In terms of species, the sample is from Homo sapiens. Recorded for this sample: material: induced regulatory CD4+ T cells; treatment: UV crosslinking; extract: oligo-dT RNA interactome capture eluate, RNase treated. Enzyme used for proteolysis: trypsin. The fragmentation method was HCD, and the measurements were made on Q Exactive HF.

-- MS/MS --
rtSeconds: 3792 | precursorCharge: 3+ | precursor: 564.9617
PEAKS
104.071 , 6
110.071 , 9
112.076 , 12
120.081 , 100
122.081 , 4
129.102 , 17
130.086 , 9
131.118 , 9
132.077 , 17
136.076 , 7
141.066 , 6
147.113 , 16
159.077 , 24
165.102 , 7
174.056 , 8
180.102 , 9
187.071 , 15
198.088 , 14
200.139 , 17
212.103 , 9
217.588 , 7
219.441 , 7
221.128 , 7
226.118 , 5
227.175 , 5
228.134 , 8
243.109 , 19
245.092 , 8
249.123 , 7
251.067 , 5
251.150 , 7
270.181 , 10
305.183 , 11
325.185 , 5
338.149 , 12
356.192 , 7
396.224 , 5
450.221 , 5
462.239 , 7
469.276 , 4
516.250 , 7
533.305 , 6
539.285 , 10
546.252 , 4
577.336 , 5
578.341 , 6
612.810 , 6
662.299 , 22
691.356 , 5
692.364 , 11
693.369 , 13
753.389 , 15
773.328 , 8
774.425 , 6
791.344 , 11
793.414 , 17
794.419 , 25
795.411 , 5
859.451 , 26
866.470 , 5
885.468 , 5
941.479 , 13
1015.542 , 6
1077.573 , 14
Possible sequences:
1. [+57.0215]-GQILM[+15.9949]PNIGYGSNKK (70%)
Measured neutral mass: 1691.863 Da
What each peak is:
mz,ion
129.102,y1-H2O
130.086,y1-NH3
136.076,immonium Y
147.113,y1
243.109,b2
356.192,b3
469.276,b4
533.305,y5
539.285,y10^2
612.810,y11^2
753.389,y7
866.470,y8
1077.573,y10